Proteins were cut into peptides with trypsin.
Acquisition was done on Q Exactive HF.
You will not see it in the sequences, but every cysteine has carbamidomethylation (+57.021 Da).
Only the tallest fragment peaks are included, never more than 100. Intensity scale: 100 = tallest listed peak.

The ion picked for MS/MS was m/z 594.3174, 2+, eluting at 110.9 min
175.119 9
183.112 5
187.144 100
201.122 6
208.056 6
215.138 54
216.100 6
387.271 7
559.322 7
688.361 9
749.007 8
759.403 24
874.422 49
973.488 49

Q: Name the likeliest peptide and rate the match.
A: TLVDAEGDVLR (99%)

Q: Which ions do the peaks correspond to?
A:
- 175.119: y1
- 387.271: y3
- 559.322: y5
- 688.361: y6
- 759.403: y7
- 874.422: y8
- 973.488: y9
- 215.138: b2
- 187.144: a2

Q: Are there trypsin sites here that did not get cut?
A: Missed sites: 0.

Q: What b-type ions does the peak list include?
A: b2.